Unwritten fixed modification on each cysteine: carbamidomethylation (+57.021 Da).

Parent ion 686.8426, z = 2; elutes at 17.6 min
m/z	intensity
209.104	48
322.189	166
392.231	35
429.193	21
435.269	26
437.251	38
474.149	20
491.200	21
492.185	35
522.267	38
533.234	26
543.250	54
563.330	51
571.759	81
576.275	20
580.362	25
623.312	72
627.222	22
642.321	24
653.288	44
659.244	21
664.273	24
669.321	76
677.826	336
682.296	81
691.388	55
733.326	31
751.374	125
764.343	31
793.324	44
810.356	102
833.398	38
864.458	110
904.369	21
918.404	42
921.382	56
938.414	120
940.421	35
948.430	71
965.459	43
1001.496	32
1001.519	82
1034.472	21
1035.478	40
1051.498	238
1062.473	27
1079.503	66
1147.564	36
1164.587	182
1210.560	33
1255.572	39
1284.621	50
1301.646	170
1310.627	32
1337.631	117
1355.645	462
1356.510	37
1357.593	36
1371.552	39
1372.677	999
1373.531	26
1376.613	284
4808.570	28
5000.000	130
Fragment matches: b2 (209.10), b3 (322.19), b4 (435.27), y4 (522.27), b5 (563.33), y5 (682.30), b6 (691.39), y6-NH3 (793.32), y6 (810.36), y7-NH3 (921.38), y7 (938.41), b8-NH3 (948.43), b8 (965.46), y8-NH3 (1034.47), y8 (1051.50), b9-NH3 (1062.47), b9 (1079.50), y9-NH3 (1147.56), y9 (1164.59), y10-NH3 (1284.62), y10 (1301.65), p (1372.68)
Putative IDs:
- AHLLQQCNNFK [0.99]
Modifications: only the fixed ones
Elemental formula: C59H93N19O17S
Calculated monoisotopic mass: 1371.6718 Da
Error: -0.8 ppm
Intensity explained: 49%
Bond coverage: 9 of 10
Measured neutral mass: 1371.671 Da
Stretches of unproven order: F10-K11

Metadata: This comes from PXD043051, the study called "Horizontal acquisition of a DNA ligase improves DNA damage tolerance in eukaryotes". The sample was prepared from Adineta vaga. Sample conditions: material: whole animal soluble protein extract. Cleavage enzyme: trypsin. The instrument was timsTOF Pro.